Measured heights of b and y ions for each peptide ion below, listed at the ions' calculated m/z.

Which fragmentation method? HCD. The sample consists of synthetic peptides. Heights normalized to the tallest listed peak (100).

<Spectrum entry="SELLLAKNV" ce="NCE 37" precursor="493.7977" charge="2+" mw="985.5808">
<masses>118.086 217.082 232.129 330.166 360.224 431.261 443.250 544.345 556.334 657.429 770.513</masses>
<heights>4 100 12 34 25 18 5 11 1 6 2</heights>
<label>"y1" "b2" "y2" "b3" "y3" "y4" "b4" "y5" "b5" "y6" "y7"</label>
</Spectrum>

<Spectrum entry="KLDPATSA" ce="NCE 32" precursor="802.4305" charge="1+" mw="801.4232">
<masses>278.135 357.213 446.225 525.303 561.251 626.351 713.383</masses>
<heights>20 49 100 19 16 21 17</heights>
<label>"y3" "b3" "y5" "b5" "y6" "b6" "b7"</label>
</Spectrum>

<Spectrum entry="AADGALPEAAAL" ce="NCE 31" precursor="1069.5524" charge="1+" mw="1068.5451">
<masses>143.081 203.139 258.108 315.130 345.213 386.167 499.251 571.309 596.304 684.393 725.346 796.384 867.421 938.458</masses>
<heights>3 6 4 17 5 45 23 100 3 11 7 9 7 3</heights>
<label>"b2" "y2" "b3" "b4" "y4" "b5" "b6" "y6" "b7" "y7" "b8" "b9" "b10" "b11"</label>
</Spectrum>

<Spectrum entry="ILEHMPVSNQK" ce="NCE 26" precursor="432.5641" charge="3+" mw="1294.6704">
<masses>147.113 227.175 247.142 275.171 312.662 336.687 361.189 389.214 402.208 470.737 476.246 493.277 535.258 575.315 591.800 624.317 672.367 803.408 940.467</masses>
<heights>5 10 1 2 5 24 2 2 2 30 32 14 44 7 100 14 74 23 2</heights>
<label>"y1" "b2" "b4^2" "y2" "b5^2" "y6^2" "b6^2" "y3" "y7^2" "y8^2" "y4" "b4" "y9^2" "y5" "y10^2" "b5" "y6" "y7" "y8"</label>
</Spectrum>

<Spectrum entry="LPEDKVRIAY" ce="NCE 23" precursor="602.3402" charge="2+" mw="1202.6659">
<masses>182.081 211.144 253.118 340.187 455.214 476.285 497.272 511.803 522.303 545.798 583.309 621.372 682.377 749.467 864.494 993.536 1090.589</masses>
<heights>21 6 2 4 7 6 9 29 4 100 4 9 2 10 11 15 5</heights>
<label>"y1" "b2" "y2" "b3" "b4" "b8^2" "y8^2" "b9^2" "y4" "y9^2" "b5" "y5" "b6" "y6" "y7" "y8" "y9"</label>
</Spectrum>

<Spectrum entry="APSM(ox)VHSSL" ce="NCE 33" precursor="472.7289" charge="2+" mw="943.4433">
<masses>110.071 132.102 169.097 219.134 256.129 320.150 363.666 388.684 403.165 437.210 443.225 502.233 542.293 639.292 689.329 726.324 776.361 813.356 873.413</masses>
<heights>10 17 26 24 4 9 6 3 3 100 37 3 14 8 11 2 70 2 16</heights>
<label>"immonium H" "y1" "b2" "y2" "b3" "b6^2" "b7^2" "y7^2" "b4" "y8^2" "y4" "b5" "y5" "b6" "y6" "b7" "y7" "b8" "y8"</label>
</Spectrum>

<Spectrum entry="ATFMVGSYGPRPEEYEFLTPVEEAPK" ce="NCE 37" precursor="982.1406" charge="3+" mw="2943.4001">
<masses>147.113 173.092 244.166 315.203 320.160 385.208 444.245 451.201 550.269 573.288 607.291 672.356 769.409 870.457 983.541 1016.007 1044.518 1126.050 1130.609 1167.562 1169.566 1198.076 1247.610 1259.652 1313.131 1386.665</masses>
<heights>20 10 100 32 39 6 14 11 2 18 1 4 41 18 6 2 2 2 6 1 2 6 6 2 1 1</heights>
<label>"y1" "b2" "y2" "y3" "b3" "y7^2" "y4" "b4" "b5" "y5" "b6" "y6" "y7" "y8" "y9" "y17^2" "y18^2" "y19^2" "y10" "b11" "y20^2" "y21^2" "y22^2" "y11" "y23^2" "y24^2"</label>
</Spectrum>

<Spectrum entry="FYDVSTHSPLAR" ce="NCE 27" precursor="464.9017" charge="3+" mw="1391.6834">
<masses>175.119 311.139 340.696 391.219 426.166 434.735 456.293 484.270 541.783 543.325 623.315 680.384 781.432 868.464</masses>
<heights>7 7 15 9 8 31 21 25 100 32 65 17 10 17</heights>
<label>"y1" "b2" "y6^2" "y7^2" "b3" "y8^2" "y4" "y9^2" "y10^2" "y5" "y11^2" "y6" "y7" "y8"</label>
</Spectrum>

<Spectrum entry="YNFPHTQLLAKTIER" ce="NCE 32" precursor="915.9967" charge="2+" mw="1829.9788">
<masses>175.119 278.114 425.182 518.293 586.854 646.388 655.383 659.294 703.909 717.425 760.341 777.444 830.509 834.465 888.400 943.594 1001.484 1071.652 1114.568 1172.700 1309.759 1406.811</masses>
<heights>15 35 7 10 7 22 25 7 100 14 7 28 15 6 3 14 6 22 2 30 13 22</heights>
<label>"y1" "b2" "b3" "y4" "y10^2" "y5" "y11^2" "b5" "y12^2" "y6" "b6" "y13^2" "y7" "y14^2" "b7" "y8" "b8" "y9" "b9" "y10" "y11" "y12"</label>
</Spectrum>

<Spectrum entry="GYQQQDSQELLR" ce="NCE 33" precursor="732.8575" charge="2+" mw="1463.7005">
<masses>175.119 221.092 288.203 349.151 401.287 477.209 494.757 530.330 622.815 658.388 720.295 745.420 860.447 988.506 1116.564 1244.623</masses>
<heights>55 44 40 36 37 11 2 36 1 23 1 81 100 93 79 10</heights>
<label>"y1" "b2" "y2" "b3" "y3" "b4" "y8^2" "y4" "y10^2" "y5" "b6" "y6" "y7" "y8" "y9" "y10"</label>
</Spectrum>

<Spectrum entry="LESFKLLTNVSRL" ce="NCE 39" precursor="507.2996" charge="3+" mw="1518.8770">
<masses>132.102 243.134 288.203 330.166 375.235 458.285 474.303 522.332 588.346 595.866 605.329 639.382 689.394 694.898 703.904 718.413 802.478 831.497 915.562 1043.657 1190.726</masses>
<heights>12 36 5 5 43 17 27 13 45 2 10 2 95 2 2 8 100 2 81 16 1</heights>
<label>"y1" "b2" "y2" "b3" "y3" "y8^2" "y4" "y9^2" "y5" "y10^2" "b5" "y11^2" "y6" "b12^2" "y12^2" "b6" "y7" "b7" "y8" "y9" "y10"</label>
</Spectrum>

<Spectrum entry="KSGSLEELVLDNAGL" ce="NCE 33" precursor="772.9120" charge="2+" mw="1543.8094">
<masses>132.102 189.123 216.134 260.160 360.188 374.203 422.724 472.258 473.272 489.230 528.800 586.314 602.314 643.335 678.854 701.383 707.365 731.357 844.441 943.509 1056.594 1171.620 1285.663</masses>
<heights>25 34 2 36 9 9 14 15 13 5 4 10 28 11 52 9 4 33 70 100 32 34 12</heights>
<label>"y1" "y2" "b2" "y3" "b4" "y4" "b8^2" "b9^2" "b5" "y5" "b10^2" "b11^2" "y6" "b12^2" "b13^2" "y7" "b14^2" "b7" "b8" "y9" "b10" "b11" "b12"</label>
</Spectrum>

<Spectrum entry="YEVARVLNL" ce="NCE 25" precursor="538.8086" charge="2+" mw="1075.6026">
<masses>132.102 246.145 293.113 359.229 359.698 392.182 392.756 416.240 458.297 463.219 473.261 614.398 619.320 685.436 718.388 784.504 831.472 913.547 945.515</masses>
<heights>9 21 72 3 1 8 3 3 2 1 12 7 6 35 9 100 39 16 15</heights>
<label>"y1" "y2" "b2" "y3" "b6^2" "b3" "y7^2" "b7^2" "y4" "b4" "b8^2" "y5" "b5" "y6" "b6" "y7" "b7" "y8" "b8"</label>
</Spectrum>